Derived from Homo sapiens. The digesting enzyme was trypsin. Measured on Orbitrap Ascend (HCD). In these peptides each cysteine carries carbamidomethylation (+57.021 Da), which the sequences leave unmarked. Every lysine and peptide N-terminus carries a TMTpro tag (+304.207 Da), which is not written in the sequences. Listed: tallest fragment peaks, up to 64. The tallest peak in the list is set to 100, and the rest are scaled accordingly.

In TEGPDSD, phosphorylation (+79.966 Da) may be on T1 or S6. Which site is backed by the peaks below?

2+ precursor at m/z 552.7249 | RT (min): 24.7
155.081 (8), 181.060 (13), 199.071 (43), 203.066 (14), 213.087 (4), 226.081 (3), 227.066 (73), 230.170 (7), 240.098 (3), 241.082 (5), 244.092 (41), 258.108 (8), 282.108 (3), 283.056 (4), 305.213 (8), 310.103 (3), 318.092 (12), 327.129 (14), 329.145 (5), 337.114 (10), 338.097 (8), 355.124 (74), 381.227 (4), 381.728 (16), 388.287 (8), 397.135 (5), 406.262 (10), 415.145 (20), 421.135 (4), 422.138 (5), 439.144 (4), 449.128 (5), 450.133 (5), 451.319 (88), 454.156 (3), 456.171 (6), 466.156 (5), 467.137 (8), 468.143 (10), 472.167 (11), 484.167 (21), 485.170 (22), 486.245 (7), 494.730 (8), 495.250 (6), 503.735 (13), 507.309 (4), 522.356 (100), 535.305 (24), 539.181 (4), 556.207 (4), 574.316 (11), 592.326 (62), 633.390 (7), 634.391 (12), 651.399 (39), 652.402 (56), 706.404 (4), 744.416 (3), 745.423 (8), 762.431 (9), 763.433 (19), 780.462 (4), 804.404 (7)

The residue carrying it is S6: TEGPDS[+79.9663]D. The ion evidence from b1 at 406.262, b2 at 535.305 and b3 at 592.326 matches a modified S6 and not a modification on T1.

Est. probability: 0.99
Peak identities:
| m/z | ion |
|---|---|
| 406.262 | b1 |
| 535.305 | b2 |
| 592.326 | b3 |
| 804.404 | b5 |
| 203.066 | y2-98 |
| 318.092 | y3-98 |
| 415.145 | y4-98 |
| 472.167 | y5-98 |
| 574.316 | b3-18 |
| 507.309 | a2 |
| 503.735 | precursor-98^2 |
| 305.213 | intact tag |